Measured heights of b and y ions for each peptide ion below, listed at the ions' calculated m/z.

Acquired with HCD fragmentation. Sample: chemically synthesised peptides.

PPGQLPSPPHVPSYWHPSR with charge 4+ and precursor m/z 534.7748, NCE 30
175.119 <346> (y1) | 180.106 <32> (y3(2+)) | 248.635 <136> (y4(2+)) | 262.151 <46> (y2) | 359.204 <1000> (y3) | 380.193 <104> (b4) |
422.544 <76> (y10(3+)) | 454.895 <46> (y11(3+)) | 487.246 <338> (y12(3+)) | 493.277 <269> (b5) | 496.263 <389> (y4) | 504.767 <466> (b10(2+)) |
515.249 <552> (y8(2+)) | 516.257 <119> (y13(3+)) | 554.301 <183> (b11(2+)) | 593.298 <105> (b16(3+)) | 633.312 <104> (y10(2+)) | 677.362 <492> (b7) |
681.839 <132> (y11(2+)) | 682.342 <221> (y5) | 727.875 <56> (b14(2+)) | 730.365 <306> (y12(2+)) | 845.405 <60> (y6) | 932.437 <72> (y7) |
1029.490 <506> (y8)

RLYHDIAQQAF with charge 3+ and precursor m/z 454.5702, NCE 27
166.086 <926> (y1) | 217.132 <23> (b3(2+)) | 237.123 <124> (y2) | 270.192 <11> (b2) | 343.174 <271> (b5(2+)) | 399.716 <335> (b6(2+)) |
433.256 <50> (b3) | 435.235 <730> (b7(2+)) | 499.264 <1000> (b8(2+)) | 563.294 <719> (b9(2+)) | 570.315 <75> (b4) | 598.812 <158> (b10(2+)) |
685.342 <197> (b5) | 798.426 <170> (b6) | 869.463 <282> (b7) | 997.521 <199> (b8)

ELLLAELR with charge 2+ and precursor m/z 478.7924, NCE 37
175.119 <447> (y1) | 243.134 <417> (b2) | 288.203 <601> (y2) | 356.218 <67> (b3) | 417.246 <183> (y3) | 488.283 <977> (y4) |
601.367 <1000> (y5) | 714.451 <754> (y6)

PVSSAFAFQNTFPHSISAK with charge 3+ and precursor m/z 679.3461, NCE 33
147.113 <167> (y1) | 197.128 <550> (b2) | 218.150 <72> (y2) | 284.160 <241> (b3) | 305.182 <251> (y3) | 321.682 <67> (y6(2+)) |
370.208 <192> (y7(2+)) | 371.193 <71> (b4) | 418.266 <92> (y4) | 442.230 <114> (b5) | 443.743 <38> (y8(2+)) | 505.298 <214> (y5) |
551.288 <20> (y10(2+)) | 589.298 <169> (b6) | 615.317 <40> (y11(2+)) | 642.357 <187> (y6) | 660.335 <217> (b7) | 688.852 <74> (y12(2+)) |
724.370 <60> (y13(2+)) | 739.410 <1000> (y7) | 797.904 <51> (y14(2+)) | 807.404 <54> (b8) | 833.423 <24> (y15(2+)) | 876.939 <16> (y16(2+)) |
886.478 <241> (y8) | 920.455 <83> (y17(2+)) | 935.462 <50> (b9) | 969.989 <19> (y18(2+)) | 987.526 <146> (y9) | 1049.505 <18> (b10) |
1101.569 <252> (y10) | 1150.553 <20> (b11) | 1229.627 <106> (y11) | 1376.696 <118> (y12) | 1447.733 <70> (y13)

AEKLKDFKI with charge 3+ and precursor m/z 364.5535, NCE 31
132.102 <949> (y1) | 201.087 <397> (b2) | 260.197 <978> (y2) | 329.182 <105> (b3) | 407.265 <562> (y3) | 416.732 <82> (b7(2+)) |
442.266 <382> (b4) | 446.287 <243> (y7(2+)) | 522.292 <446> (y4) | 650.387 <1000> (y5) | 685.388 <174> (b6) | 763.471 <420> (y6) |
832.456 <100> (b7)

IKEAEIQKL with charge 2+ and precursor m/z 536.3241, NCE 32
132.102 <74> (y1) | 242.186 <291> (b2) | 260.197 <397> (y2) | 371.229 <299> (b3) | 388.255 <151> (y3) | 470.777 <51> (b8(2+)) |
479.782 <754> (y8(2+)) | 501.340 <113> (y4) | 571.309 <221> (b5) | 630.382 <72> (y5) | 684.393 <172> (b6) | 701.419 <291> (y6) |
812.451 <385> (b7) | 830.462 <1000> (y7) | 940.546 <52> (b8) | 958.557 <212> (y8)

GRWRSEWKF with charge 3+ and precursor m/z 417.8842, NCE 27
166.086 <757> (y1) | 214.130 <19> (b2) | 278.659 <22> (b4(2+)) | 294.181 <26> (y2) | 305.155 <7> (y4(2+)) | 322.175 <10> (b5(2+)) |
386.696 <391> (b6(2+)) | 479.736 <272> (b7(2+)) | 519.761 <26> (y7(2+)) | 543.783 <1000> (b8(2+)) | 696.335 <10> (y5)

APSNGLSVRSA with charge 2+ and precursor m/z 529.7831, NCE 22
169.097 <188> (b2) | 177.087 <34> (y2) | 256.129 <101> (b3) | 333.188 <104> (y3) | 370.172 <100> (b4) | 427.194 <56> (b5) |
432.257 <96> (y4) | 441.743 <97> (b9(2+)) | 445.738 <83> (y9(2+)) | 485.259 <106> (b10(2+)) | 494.265 <1000> (y10(2+)) | 519.289 <416> (y5) |
540.278 <121> (b6) | 627.310 <42> (b7) | 632.373 <121> (y6) | 689.394 <257> (y7) | 726.378 <31> (b8) | 803.437 <151> (y8) |
882.479 <30> (b9) | 890.469 <475> (y9)